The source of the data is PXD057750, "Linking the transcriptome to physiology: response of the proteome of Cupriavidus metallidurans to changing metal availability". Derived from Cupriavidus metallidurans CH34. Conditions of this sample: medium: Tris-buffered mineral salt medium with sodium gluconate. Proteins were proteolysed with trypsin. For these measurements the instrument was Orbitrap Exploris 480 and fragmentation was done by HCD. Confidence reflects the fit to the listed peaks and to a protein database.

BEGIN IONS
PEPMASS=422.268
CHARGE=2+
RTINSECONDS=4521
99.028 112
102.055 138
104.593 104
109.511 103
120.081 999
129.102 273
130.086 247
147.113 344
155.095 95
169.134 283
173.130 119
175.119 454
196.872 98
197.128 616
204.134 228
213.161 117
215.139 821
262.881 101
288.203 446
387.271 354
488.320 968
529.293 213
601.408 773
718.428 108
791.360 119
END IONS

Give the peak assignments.
102.06 -> a1, 175.12 -> y1, 213.16 -> internal VL, 215.14 -> a2, 288.20 -> y2, 387.27 -> y3, 488.32 -> y4, 601.41 -> y5

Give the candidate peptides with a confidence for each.
1. ELLTVLR | 98%

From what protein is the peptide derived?
2-dehydro-3-deoxyphosphooctonate aldolase (kdsA, Q1LPI7), residues 261 to 267.

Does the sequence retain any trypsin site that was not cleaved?
There are none.

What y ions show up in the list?
y1, y2, y3, y4 and y5.

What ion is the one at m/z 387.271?
That peak, m/z 387.271, is y3: the last 3 residues (VLR), charge 1+.